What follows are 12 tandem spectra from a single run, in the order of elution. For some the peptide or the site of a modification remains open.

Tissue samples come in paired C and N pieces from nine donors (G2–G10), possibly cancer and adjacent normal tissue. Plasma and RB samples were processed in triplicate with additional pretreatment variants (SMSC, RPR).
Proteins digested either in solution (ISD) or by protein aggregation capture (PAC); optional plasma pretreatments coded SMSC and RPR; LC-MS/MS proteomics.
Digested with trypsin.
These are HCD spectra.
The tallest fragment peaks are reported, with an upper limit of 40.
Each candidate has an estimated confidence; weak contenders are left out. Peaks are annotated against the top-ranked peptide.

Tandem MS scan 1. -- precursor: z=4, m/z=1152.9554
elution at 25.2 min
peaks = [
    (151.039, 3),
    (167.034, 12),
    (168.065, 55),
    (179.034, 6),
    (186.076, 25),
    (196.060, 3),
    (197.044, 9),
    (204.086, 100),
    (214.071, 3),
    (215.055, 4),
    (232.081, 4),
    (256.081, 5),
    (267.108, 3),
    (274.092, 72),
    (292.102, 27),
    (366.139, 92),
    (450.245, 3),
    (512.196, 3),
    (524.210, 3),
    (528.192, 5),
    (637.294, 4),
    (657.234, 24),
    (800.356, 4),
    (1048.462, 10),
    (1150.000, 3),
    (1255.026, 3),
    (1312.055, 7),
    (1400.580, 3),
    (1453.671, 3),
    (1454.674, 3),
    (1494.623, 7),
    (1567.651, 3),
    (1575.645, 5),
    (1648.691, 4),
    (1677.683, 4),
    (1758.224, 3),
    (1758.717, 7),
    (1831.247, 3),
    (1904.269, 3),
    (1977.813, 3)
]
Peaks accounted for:
450.245,y3
267.108,b2
524.210,b5
637.294,b6
800.356,b7
168.065,HexNAc-2H2O
186.076,HexNAc-H2O
204.086,HexNAc
274.092,NeuAc-H2O
292.102,NeuAc
366.139,HexHexNAc
512.196,HexHexNAcFuc
528.192,Hex2HexNAc
657.234,HexHexNAcNeuAc
1048.462,Y1^2
1150.000,Y2^2
1312.055,Y4^2
Best match: EHEGAIYPDN(+2715.96)TTDFQR - probable, 90%

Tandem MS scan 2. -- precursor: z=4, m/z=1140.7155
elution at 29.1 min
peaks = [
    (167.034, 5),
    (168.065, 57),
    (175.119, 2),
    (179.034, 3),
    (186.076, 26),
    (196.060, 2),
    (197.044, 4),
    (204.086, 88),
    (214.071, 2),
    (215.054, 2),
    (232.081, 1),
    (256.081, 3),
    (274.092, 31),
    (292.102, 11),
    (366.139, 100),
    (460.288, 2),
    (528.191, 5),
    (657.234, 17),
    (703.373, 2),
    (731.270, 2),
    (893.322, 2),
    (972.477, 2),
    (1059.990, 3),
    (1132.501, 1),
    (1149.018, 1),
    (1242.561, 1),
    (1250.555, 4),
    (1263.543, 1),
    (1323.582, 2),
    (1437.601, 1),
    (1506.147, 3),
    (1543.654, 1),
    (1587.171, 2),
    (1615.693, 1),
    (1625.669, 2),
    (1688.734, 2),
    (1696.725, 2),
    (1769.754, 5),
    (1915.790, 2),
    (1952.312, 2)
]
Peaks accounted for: nothing assigned
Best match: no reliable match

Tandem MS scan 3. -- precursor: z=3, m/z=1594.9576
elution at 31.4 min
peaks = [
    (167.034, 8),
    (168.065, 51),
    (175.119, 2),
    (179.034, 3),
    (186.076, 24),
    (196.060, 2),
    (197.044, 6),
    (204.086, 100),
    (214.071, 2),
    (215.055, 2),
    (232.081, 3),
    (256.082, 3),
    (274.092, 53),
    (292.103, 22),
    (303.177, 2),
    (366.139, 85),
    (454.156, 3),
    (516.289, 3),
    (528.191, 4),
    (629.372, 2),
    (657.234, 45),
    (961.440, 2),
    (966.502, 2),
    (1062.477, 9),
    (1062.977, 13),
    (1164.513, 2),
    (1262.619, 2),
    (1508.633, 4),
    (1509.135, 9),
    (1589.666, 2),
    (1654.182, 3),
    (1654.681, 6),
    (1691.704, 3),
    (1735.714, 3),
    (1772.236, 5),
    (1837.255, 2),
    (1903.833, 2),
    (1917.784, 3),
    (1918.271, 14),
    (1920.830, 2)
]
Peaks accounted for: nothing assigned
Best match: not identified

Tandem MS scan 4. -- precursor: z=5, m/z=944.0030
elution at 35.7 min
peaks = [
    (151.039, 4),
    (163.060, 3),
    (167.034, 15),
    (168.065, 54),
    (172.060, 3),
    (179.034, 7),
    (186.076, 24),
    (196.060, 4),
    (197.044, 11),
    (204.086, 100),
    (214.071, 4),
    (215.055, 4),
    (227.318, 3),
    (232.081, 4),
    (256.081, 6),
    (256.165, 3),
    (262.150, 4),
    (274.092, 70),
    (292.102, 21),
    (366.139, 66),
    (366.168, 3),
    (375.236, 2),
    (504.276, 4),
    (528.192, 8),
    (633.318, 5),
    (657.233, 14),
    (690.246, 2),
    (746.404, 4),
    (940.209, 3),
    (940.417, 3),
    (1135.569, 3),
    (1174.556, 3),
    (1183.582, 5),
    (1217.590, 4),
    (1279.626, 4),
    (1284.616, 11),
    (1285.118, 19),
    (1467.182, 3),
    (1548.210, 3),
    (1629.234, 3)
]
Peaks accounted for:
262.150,y2
375.236,y3
504.276,y4
633.318,y5
746.404,y6
1135.569,y9
1279.626,y11
256.165,b3
168.065,HexNAc-2H2O
186.076,HexNAc-H2O
204.086,HexNAc
366.139,HexHexNAc
528.192,Hex2HexNAc
1284.616,Y1^2
1467.182,Y3^2
1548.210,Y4^2
1629.234,Y5^2
1285.118,Y1^2 iso1
Best match: AALAAFNAQNNGSNFQLEEISR with an N-glycan of about 2351 Da, composition not settled - probable, 90%

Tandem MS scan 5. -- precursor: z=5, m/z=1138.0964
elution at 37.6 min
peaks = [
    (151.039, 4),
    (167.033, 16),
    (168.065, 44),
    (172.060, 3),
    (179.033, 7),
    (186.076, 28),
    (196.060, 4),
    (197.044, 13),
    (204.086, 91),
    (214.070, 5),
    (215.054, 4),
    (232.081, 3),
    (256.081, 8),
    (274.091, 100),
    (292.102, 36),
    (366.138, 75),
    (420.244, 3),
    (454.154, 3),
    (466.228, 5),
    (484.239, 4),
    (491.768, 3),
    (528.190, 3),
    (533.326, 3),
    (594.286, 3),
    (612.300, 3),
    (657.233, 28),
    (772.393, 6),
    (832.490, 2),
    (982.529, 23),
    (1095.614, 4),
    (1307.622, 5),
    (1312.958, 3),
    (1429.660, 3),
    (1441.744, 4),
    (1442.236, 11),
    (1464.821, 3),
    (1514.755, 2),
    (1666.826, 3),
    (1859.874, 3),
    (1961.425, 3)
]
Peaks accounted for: nothing assigned
Best match: no confident match

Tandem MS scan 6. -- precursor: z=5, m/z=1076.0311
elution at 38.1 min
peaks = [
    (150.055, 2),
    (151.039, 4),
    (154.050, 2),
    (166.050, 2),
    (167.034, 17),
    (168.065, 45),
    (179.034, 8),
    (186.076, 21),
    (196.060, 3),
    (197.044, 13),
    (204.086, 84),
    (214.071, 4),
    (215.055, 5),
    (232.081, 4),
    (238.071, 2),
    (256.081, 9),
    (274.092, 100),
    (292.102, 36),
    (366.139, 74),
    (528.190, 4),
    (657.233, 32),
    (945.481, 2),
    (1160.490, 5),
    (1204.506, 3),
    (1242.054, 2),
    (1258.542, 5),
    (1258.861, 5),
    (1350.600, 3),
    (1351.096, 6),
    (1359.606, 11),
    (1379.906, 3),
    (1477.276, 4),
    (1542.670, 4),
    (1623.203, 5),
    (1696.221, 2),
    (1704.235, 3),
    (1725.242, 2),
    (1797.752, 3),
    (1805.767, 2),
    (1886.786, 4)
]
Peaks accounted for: nothing assigned
Best match: unassigned

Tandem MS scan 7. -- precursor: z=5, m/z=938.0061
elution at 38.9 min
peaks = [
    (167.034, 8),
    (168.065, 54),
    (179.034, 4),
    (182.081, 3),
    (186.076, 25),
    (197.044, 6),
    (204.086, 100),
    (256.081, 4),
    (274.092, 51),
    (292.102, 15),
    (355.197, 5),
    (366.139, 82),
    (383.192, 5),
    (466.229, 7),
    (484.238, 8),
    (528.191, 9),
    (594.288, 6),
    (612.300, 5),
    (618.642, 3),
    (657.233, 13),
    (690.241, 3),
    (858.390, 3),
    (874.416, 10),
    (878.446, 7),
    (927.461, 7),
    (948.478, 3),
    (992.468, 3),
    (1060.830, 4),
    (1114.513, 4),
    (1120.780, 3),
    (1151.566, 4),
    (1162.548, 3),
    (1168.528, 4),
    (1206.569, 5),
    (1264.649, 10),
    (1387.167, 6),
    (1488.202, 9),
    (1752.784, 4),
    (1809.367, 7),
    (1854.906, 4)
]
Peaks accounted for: nothing assigned
Best match: unassigned

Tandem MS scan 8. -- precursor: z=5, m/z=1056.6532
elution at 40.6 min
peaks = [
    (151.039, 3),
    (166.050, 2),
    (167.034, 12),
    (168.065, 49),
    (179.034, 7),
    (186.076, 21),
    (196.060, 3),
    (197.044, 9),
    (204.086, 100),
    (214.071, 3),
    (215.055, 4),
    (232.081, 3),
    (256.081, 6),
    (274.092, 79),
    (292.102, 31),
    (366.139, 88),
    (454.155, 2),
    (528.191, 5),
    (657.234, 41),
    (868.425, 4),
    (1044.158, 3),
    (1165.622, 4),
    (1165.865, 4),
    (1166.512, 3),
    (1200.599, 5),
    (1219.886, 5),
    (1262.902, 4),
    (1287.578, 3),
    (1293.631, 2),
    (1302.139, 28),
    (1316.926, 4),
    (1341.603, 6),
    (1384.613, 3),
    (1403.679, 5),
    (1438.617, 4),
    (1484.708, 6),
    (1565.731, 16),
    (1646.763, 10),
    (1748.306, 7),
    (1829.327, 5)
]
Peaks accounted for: nothing assigned
Best match: unidentified

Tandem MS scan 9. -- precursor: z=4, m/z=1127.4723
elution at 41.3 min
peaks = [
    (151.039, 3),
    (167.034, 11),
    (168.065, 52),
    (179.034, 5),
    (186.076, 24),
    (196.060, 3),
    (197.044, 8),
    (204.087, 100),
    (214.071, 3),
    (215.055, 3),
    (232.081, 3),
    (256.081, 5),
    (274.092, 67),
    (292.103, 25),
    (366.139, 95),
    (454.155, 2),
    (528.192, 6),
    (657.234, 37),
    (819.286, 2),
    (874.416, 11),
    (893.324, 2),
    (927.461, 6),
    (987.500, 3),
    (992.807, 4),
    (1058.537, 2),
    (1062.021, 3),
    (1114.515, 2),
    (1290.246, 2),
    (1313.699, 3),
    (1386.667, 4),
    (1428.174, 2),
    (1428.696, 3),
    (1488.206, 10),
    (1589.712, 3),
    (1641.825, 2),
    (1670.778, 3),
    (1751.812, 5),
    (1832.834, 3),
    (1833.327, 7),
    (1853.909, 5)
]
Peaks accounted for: nothing assigned
Best match: unassigned

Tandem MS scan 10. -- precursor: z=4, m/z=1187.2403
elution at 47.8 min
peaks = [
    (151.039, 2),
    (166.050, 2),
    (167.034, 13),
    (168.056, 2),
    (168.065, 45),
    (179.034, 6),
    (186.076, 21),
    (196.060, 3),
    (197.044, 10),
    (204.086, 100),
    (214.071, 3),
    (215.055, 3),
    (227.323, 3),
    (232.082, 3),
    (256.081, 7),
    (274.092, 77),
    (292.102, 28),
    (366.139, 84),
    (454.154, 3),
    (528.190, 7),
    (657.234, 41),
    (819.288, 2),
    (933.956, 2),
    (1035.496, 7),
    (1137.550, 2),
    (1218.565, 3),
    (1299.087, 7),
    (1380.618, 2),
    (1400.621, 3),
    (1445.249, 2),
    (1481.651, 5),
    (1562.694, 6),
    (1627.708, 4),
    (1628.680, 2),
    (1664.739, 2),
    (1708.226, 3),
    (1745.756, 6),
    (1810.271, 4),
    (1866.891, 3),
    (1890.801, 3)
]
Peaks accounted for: nothing assigned
Best match: no reliable match

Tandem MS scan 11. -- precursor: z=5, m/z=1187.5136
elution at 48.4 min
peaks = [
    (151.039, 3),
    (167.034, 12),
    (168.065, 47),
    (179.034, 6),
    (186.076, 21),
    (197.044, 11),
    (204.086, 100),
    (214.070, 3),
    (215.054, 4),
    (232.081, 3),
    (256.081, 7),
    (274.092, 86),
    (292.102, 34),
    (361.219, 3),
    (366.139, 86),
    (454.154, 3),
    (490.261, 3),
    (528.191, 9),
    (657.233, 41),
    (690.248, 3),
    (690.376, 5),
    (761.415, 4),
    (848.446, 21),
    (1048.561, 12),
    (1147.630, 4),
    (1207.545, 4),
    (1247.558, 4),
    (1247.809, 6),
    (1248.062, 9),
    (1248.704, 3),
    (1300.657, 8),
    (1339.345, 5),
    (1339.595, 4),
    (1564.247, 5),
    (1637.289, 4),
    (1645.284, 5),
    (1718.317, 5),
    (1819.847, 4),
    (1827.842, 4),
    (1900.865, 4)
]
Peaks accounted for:
361.219,y3
490.261,y4
690.376,y6
761.415,y7
848.446,y8
1048.561,y10
1147.630,y11
168.065,HexNAc-2H2O
186.076,HexNAc-H2O
204.086,HexNAc
274.092,NeuAc-H2O
292.102,NeuAc
366.139,HexHexNAc
528.191,Hex2HexNAc
657.233,HexHexNAcNeuAc
1300.657,Y1^2
1564.247,Y4^2
1645.284,Y5^2
Best match: GC(+57.02)VLLSYLNETVTVSASLESVR, glycosylated (about 3535 Da of glycan, composition uncertain), taking the precursor as the M+1 isotope peak - probable, 90%

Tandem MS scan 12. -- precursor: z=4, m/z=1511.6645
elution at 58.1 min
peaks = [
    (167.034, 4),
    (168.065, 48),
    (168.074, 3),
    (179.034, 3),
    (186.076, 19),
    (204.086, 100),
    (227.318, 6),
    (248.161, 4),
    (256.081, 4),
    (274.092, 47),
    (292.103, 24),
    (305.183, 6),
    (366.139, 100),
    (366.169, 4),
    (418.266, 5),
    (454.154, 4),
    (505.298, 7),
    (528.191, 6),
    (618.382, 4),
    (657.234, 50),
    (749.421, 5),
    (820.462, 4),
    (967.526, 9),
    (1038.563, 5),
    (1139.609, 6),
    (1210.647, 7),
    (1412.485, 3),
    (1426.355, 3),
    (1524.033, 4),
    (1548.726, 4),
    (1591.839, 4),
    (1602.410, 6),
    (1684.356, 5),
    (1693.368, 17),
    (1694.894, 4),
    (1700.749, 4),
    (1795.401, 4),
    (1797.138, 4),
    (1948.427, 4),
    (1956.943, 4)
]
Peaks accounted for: nothing assigned
Best match: no confident match